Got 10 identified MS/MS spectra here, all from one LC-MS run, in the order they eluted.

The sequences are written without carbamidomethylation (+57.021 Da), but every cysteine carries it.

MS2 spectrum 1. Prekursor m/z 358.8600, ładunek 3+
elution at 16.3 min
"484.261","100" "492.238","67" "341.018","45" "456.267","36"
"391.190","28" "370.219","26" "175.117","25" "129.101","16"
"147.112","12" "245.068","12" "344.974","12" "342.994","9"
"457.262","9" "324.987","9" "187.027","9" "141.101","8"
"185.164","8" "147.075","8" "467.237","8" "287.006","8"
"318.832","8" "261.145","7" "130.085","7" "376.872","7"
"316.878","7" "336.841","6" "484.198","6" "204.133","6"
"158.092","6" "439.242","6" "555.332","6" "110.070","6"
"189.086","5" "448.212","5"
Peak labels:
175.12 → y1 +R
391.19 → y3 +SE
492.24 → y4 +T
370.22 → b3 +RVN
484.26 → b4 +N
158.09 → y1-17
467.24 → b4-17
456.27 → a4
189.09 → TS internal
First choice: RVNNVTSER
Chance of being right: 99%
Explained intensity: 55% | Backbone bonds with an ion: 5 of 8 | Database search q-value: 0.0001 | Organism: Mus musculus | Observed mass: 1073.558 Da

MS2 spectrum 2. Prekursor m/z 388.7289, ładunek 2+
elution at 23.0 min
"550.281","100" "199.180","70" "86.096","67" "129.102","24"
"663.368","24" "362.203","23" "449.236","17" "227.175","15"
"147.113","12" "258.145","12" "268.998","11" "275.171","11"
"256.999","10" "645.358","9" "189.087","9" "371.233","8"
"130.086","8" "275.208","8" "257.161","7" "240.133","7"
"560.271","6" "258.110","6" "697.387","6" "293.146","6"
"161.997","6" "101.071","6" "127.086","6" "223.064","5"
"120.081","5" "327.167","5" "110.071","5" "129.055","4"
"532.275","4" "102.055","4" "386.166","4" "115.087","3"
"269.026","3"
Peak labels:
147.11 → y1 +K
275.17 → y2 +Q
362.20 → y3 +S
449.24 → y4 +S
550.28 → y5 +T
663.37 → y6 +L
227.18 → b2 +LL
129.10 → y1-18
130.09 → y1-17
257.16 → y2-18
258.15 → y2-17
532.28 → y5-18
645.36 → y6-18
199.18 → a2
189.09 → TS internal
86.10 → imm L/I
101.07 → imm Q
First choice: LLTSSQK
Chance of being right: 99%
Explained intensity: 78% | Backbone bonds with an ion: 6 of 6 | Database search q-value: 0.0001 | Organism: Mus musculus | Observed mass: 775.443 Da

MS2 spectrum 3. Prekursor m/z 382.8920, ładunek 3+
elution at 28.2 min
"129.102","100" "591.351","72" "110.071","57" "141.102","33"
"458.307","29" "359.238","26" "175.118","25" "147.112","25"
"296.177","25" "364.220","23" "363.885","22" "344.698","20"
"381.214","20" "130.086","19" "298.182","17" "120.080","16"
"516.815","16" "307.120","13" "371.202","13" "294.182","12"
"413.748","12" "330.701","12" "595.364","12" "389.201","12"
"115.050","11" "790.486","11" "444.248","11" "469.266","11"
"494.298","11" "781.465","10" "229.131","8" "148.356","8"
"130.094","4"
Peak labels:
147.11 → y1 +K
294.18 → y2 +F
381.21 → y3 +S
494.30 → y4 +L
591.35 → y5 +P
296.18 → y5^2
790.49 → y7 +AK
129.10 → y1-18
130.09 → y1-17
120.08 → imm F
First choice: K[GG]NAKPLSFK
Chance of being right: 90%
Competing matches: KNAK[GG]PLSFK, 5%
The doubt is over which residue is modified.
Explained intensity: 43% | Backbone bonds with an ion: 6 of 8 | Organism: Mus musculus | Observed mass: 1145.654 Da

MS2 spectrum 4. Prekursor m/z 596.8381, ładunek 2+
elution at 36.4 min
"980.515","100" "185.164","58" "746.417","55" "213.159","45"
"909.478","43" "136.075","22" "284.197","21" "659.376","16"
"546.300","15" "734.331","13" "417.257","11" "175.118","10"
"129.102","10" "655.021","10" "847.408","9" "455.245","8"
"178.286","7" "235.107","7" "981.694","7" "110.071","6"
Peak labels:
175.12 → y1 +R
417.26 → y2 +K[GG]
546.30 → y3 +E
659.38 → y4 +I
746.42 → y5 +S
909.48 → y6 +Y
455.25 → y6^2
980.52 → y7 +A
213.16 → b2 +IV
284.20 → b3 +A
185.16 → a2
235.11 → AY internal
136.08 → imm Y
First choice: IVAYSIEK[GG]R
Chance of being right: 99%
Explained intensity: 87% | Backbone bonds with an ion: 7 of 8 | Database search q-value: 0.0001 | Organism: Mus musculus | Observed mass: 1191.662 Da

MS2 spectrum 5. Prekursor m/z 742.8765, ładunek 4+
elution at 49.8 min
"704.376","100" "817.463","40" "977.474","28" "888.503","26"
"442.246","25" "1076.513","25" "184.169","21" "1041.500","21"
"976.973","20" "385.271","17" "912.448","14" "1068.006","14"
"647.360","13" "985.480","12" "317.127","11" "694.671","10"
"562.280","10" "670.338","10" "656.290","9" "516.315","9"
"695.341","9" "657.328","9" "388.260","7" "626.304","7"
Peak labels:
388.26 → y3 +LQK
516.32 → y4 +Q
647.36 → y5 +M
704.38 → y6 +G
817.46 → y7 +L
888.50 → y8 +A
695.34 → y12^2
562.28 → b9^2
626.30 → b10^2 +Q
912.45 → b15^2
976.97 → b16^2 +E
1076.51 → b18^2 +QA
1068.01 → b18-17^2
317.13 → GMQ internal
977.47 → b16^2 iso1
First choice: KKEFEM[Oxidation]SNLQSKIEDEQALGMQLQK
Chance of being right: 90%
Explained intensity: 71% | Backbone bonds with an ion: 11 of 24 | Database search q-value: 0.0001 | Observed mass: 2967.477 Da

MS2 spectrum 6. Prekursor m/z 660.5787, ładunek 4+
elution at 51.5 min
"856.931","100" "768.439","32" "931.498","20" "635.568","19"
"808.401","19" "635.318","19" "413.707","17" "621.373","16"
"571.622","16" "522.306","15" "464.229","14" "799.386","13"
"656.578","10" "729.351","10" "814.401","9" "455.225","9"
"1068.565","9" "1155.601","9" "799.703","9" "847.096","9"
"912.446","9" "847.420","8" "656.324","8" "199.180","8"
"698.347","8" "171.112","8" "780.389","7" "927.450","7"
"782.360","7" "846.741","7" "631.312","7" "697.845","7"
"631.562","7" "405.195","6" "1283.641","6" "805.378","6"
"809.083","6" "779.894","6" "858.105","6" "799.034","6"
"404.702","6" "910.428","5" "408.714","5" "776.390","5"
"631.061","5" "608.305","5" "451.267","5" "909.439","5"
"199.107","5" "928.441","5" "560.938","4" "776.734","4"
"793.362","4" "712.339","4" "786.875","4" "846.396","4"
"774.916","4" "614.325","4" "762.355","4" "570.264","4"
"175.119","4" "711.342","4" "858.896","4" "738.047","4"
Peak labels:
175.12 → y1 +R
451.27 → y3 +LY
522.31 → y4 +A
621.37 → y5 +V
768.44 → y6 +F
931.50 → y7 +Y
1068.57 → y8 +H
1155.60 → y9 +S
1283.64 → y10 +Q
779.89 → y12^2 +FQ
808.40 → y13^2 +G
856.93 → y14^2 +P
571.62 → y14^3
814.40 → y20^3
846.74 → y21^3 +P
635.32 → y21^4
199.11 → b2 +TP
799.39 → b7
927.45 → b8 +Q
464.23 → b8^2
570.26 → b15^3
697.85 → y11-17^2
912.45 → y15-17^2
782.36 → b7-17
909.44 → b8-18
910.43 → b8-17
455.23 → b8-18^2
846.40 → b15-17^2
171.11 → a2
656.32 → precursor-17^4
698.35 → PDDKNK internal
635.57 → y21^4 iso1
656.58 → precursor-17^4 iso1
780.39 → y12^2 iso1
First choice: TPDDKNKQPGFQQSHYFVALYR
Chance of being right: 99%
Explained intensity: 71% | Backbone bonds with an ion: 15 of 21 | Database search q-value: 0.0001 | Organism: Mus musculus | Observed mass: 2638.286 Da

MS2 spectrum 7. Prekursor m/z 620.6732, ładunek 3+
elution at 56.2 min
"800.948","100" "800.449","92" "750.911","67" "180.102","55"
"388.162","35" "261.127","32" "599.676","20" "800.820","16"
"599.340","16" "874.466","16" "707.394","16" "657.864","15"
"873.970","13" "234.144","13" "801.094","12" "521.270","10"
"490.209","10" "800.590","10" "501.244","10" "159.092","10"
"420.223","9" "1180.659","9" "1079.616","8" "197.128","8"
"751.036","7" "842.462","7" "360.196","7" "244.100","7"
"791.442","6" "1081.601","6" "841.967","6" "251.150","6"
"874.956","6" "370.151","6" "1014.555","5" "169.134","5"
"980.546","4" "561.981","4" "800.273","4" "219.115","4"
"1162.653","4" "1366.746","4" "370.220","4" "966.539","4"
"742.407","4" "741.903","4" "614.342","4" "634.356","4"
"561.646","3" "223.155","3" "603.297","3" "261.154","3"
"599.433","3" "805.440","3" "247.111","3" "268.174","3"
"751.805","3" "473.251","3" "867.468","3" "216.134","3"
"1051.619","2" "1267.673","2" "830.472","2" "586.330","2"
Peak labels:
234.14 → y2 +SK
420.22 → y3 +W
521.27 → y4 +T
634.36 → y5 +I
830.47 → y7 +PV
1014.56 → y9 +PS
614.34 → y11^2 +GR
657.86 → y12^2 +S
707.39 → y13^2 +V
750.91 → y14^2 +S
800.45 → y15^2 +V
873.97 → y16^2 +M[Oxidation]
261.13 → b2 +LM[Oxidation]
360.20 → b3 +V
216.13 → y2-18
741.90 → y14-18^2
742.41 → y14-17^2
791.44 → y15-18^2
841.97 → y16-64^2
197.13 → b2-64
966.54 → b10-64
1162.65 → b12-64
599.34 → precursor-64^3
219.12 → M[Oxidation]V-28 internal
247.11 → M[Oxidation]V internal
159.09 → imm W
599.68 → precursor-64^3 iso1
800.95 → y15^2 iso1
842.46 → y16-64^2 iso1
874.47 → y16^2 iso1
First choice: LM[Oxidation]VSVSGRPSPVITWSK
Chance of being right: 99%
Explained intensity: 65% | Backbone bonds with an ion: 12 of 16 | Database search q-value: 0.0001 | Organism: Mus musculus | Observed mass: 1858.998 Da

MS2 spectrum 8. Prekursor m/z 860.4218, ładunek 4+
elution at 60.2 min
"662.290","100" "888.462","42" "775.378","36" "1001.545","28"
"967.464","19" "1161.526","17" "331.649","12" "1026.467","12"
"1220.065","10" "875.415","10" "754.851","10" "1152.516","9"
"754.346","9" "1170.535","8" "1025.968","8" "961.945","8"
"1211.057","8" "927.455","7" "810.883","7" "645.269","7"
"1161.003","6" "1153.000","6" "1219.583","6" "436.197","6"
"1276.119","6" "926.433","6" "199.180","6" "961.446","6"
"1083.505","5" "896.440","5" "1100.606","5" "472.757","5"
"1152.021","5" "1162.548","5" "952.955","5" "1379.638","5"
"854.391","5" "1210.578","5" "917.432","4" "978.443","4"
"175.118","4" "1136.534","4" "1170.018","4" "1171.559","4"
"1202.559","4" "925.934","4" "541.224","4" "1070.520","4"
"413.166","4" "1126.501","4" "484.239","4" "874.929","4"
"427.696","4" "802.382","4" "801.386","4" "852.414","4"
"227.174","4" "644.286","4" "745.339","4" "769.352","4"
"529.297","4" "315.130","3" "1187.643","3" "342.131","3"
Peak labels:
175.12 → y1 +R
436.20 → y3 +CT
662.29 → y5 +PE
331.65 → y5^2
775.38 → y6 +I
888.46 → y7 +I
1001.55 → y8 +I
1100.61 → y9 +V
1187.64 → y10 +S
854.39 → b8
427.70 → b8^2
967.46 → b9 +I
484.24 → b9^2
1379.64 → b13
754.35 → b14^2 +Q
810.88 → b15^2 +L
875.42 → b16^2 +E
925.93 → b17^2 +T
961.45 → b18^2 +A
1025.97 → b19^2 +E
1126.50 → b21^2 +NS
1170.02 → b22^2 +S
1219.58 → b23^2 +V
1276.12 → b24^2 +I
644.29 → y5-18
645.27 → y5-17
745.34 → b14-18^2
802.38 → b15-17^2
917.43 → b17-17^2
952.96 → b18-17^2
1161.00 → b22-18^2
1161.53 → b22-17^2
1210.58 → b23-18^2
1211.06 → b23-17^2
199.18 → II-28 internal
227.17 → II internal
315.13 → DAQ internal
342.13 → PED internal
413.17 → PEDA internal
541.22 → PEDAQ internal
754.85 → b14^2 iso1
926.43 → b17^2 iso1
961.95 → b18^2 iso1
1026.47 → b19^2 iso1
First choice: AMKDGVHDIPEDAQLETAENSSVIIIPECTR
Chance of being right: 99%
Explained intensity: 81% | Backbone bonds with an ion: 17 of 30 | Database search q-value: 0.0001 | Organism: Mus musculus | Observed mass: 3437.658 Da

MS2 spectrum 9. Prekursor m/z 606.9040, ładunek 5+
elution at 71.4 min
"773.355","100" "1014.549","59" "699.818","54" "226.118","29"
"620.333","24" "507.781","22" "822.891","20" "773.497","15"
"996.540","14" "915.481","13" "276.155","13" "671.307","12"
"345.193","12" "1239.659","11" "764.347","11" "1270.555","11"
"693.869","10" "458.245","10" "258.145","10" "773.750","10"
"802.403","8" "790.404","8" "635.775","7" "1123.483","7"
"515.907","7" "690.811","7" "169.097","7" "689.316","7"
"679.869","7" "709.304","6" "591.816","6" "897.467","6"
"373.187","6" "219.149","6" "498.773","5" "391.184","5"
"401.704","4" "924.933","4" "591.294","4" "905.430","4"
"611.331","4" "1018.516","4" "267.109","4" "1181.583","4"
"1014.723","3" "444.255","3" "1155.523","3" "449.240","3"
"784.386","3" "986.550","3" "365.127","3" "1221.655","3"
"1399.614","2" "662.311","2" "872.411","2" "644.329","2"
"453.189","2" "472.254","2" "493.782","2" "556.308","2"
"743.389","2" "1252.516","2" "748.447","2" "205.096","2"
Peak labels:
276.16 → y2 +EK
391.18 → y3 +D
790.40 → y6 +RKD
905.43 → y7 +D
1018.52 → y8 +L
1181.58 → y9 +Y
591.29 → y9^2
671.31 → y10^2 +C
699.82 → y11^2 +G
773.36 → y12^2 +F
515.91 → y12^3
822.89 → y13^2 +V
924.93 → y15^2 +GF
267.11 → b2 +EH
453.19 → b3 +W
689.32 → b5 +VH
802.40 → b6 +I
401.70 → b6^2
915.48 → b7 +L
458.25 → b7^2
1014.55 → b8 +V
507.78 → b8^2
556.31 → b9^2 +P
591.82 → b10^2 +A
1239.66 → b11 +G
620.33 → b11^2
693.87 → b12^2 +F
258.15 → y2-18
662.31 → y10-18^2
690.81 → y11-18^2
764.35 → y12-18^2
784.39 → b6-18
897.47 → b7-18
449.24 → b7-18^2
996.54 → b8-18
498.77 → b8-18^2
1221.66 → b11-18
611.33 → b11-18^2
986.55 → a8
169.10 → PA internal
205.10 → GF internal
226.12 → PAG internal
365.13 → FGC internal
373.19 → PAGF internal
472.25 → PAGFV internal
First choice: EHWVHILVPAGFVFGCYLDRKDDEK
Chance of being right: 99%
Explained intensity: 84% | Backbone bonds with an ion: 19 of 24 | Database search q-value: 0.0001 | Organism: Mus musculus | Observed mass: 3029.484 Da

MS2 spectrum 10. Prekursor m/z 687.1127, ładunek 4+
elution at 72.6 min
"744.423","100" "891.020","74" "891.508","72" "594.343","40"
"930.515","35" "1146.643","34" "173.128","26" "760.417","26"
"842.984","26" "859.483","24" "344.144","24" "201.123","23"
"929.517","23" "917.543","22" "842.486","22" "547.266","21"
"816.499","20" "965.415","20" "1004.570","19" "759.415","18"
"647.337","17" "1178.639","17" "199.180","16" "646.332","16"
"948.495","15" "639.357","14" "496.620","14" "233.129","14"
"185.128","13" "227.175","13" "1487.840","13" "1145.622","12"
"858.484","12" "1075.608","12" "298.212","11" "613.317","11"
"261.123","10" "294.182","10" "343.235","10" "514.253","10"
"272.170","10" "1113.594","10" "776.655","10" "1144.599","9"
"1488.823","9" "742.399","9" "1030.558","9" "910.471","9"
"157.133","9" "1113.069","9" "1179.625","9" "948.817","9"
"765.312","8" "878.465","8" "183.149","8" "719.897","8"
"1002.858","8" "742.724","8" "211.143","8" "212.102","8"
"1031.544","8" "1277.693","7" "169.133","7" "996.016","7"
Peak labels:
343.24 → y3 +PVK
1178.64 → y10
1277.69 → y11 +V
639.36 → y11^2
1487.84 → y13 +PL
744.42 → y13^2
496.62 → y13^3
842.49 → y15^2 +PV
891.02 → y16^2 +P
594.34 → y16^3
201.12 → b2 +SL
965.42 → b9
173.13 → a2
294.18 → PPV internal
842.98 → y15^2 iso1
First choice: SLFSSAENEPPVPLVGNWRPPQPVK
Chance of being right: 90%
Explained intensity: 37% | Backbone bonds with an ion: 7 of 24 | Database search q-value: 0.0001 | Organism: Mus musculus | Observed mass: 2744.422 Da
Further peaks fit a co-eluting peptide: DLDVAVLVGSMPR, 2+, precursor 686.37. Ions: y2 272.17, b3 344.14, b5 514.25, y5 547.27, b6 613.32, y6 646.33, y7 759.42, y8 858.48, y9 929.52

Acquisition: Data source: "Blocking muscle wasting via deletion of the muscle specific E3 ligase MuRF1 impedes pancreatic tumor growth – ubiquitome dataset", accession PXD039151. Material from Mus musculus was analysed. Recorded for this sample: material: tibialis anterior muscle (pooled); extract: diGly (K-ε-GG) ubiquitin remnant peptide enrichment. The enzyme used for digestion was trypsin. Spectra from Orbitrap Fusion Lumos, fragmentation method HCD.